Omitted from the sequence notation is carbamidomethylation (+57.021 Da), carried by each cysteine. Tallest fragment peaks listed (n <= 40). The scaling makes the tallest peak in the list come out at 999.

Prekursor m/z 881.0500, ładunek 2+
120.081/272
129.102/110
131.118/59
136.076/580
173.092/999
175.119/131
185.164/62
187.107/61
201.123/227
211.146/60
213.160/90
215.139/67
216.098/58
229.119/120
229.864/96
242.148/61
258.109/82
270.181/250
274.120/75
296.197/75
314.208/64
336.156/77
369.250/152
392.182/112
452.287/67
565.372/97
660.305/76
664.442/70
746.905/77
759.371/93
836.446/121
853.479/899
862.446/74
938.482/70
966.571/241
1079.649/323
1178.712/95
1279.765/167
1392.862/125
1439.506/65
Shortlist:
1) GVLVLTVLLPPEELLR 99%
Theoretical neutral mass: 1760.0812 Da
Cleavages seen: 8 of 15
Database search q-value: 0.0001
Protein match: Neurogenic locus notch homolog protein 3 (NOTCH3, Q9UM47)
Position in protein: 1511-1526
Protein's organism: Homo sapiens
Precursor neutral mass: 1760.085 Da
Order not fixed by the main ion series: G1-L3, P10-L15
Labelled peaks: 129.102 (a2+), 175.119 (y1+), 185.164 (internal VL-CO), 201.123 (internal TV), 211.146 (internal LP), 213.160 (internal VL), 215.139 (internal LT), 270.181 (b3+), 296.197 (internal VLT-H2O), 314.208 (internal VLT), 369.250 (b4+), 565.372 (b6-H2O+), 664.442 (b7-H2O+), 836.446 (y7-NH3+), 853.479 (y7+), 966.571 (y8+), 1079.649 (y9+), 1178.712 (y10+), 1279.765 (y11+)

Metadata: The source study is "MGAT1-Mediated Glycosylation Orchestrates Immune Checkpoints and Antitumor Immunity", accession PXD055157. organism=Homo sapiens. Experimental condition: strain: MDA-MB-468; material: cell lysate; extract: anti-Flag immunopurification, on-bead digest. Protein digestion was performed with trypsin. For these measurements the instrument was Q Exactive Plus and fragmentation was done by HCD.